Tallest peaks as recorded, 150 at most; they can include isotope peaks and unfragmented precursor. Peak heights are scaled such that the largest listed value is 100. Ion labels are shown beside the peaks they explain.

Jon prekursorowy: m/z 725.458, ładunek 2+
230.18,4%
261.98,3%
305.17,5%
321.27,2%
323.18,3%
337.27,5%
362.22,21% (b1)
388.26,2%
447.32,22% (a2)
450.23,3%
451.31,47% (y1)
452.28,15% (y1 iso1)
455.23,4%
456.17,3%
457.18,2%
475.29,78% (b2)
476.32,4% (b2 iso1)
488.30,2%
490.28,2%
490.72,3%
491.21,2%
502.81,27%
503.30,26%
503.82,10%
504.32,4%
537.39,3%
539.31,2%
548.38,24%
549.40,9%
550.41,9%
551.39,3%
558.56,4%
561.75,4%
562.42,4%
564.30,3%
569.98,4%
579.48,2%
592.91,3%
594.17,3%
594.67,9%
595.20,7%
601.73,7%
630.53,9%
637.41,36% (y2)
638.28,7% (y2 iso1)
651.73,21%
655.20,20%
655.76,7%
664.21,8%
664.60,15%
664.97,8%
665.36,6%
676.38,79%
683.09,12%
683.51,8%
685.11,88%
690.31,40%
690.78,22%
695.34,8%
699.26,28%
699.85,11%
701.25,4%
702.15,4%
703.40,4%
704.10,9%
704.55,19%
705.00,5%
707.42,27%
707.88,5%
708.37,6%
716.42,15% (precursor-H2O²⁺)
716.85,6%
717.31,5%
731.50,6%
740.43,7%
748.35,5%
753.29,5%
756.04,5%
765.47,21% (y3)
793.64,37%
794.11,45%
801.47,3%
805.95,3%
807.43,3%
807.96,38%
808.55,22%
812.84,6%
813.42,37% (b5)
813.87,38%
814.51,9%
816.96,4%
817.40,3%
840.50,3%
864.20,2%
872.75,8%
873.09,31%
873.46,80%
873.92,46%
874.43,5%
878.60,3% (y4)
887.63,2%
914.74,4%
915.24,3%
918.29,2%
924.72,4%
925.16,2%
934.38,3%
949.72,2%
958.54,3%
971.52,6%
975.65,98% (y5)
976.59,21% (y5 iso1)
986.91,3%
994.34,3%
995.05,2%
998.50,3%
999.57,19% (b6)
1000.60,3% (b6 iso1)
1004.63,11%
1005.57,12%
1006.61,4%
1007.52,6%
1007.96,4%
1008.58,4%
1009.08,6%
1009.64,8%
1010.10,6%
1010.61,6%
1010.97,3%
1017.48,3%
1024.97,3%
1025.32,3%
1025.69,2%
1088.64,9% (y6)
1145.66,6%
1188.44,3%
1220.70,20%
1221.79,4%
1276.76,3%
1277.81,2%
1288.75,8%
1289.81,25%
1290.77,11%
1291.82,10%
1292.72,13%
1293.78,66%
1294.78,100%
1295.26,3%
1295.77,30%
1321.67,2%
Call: (+304.21)-GLPLQWK(+304.21), 0.99
PTMs: a TMTpro tag on the N-terminus and a TMTpro tag on K7
Molecular formula: C57[13C]14H114N12[15N]4O15
Matched intensity: 23%
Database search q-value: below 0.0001
Protein match: Cytochrome (KY5_7053c, A0A291QK38)
Location: 150-156

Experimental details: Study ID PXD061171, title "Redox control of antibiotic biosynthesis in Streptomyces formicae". The analysed material came from Streptomyces formicae. The enzyme used for digestion was trypsin. Acquisition details: instrument Orbitrap Eclipse, fragmentation CID. The fragment scans are low resolution (about ±0.5 m/z).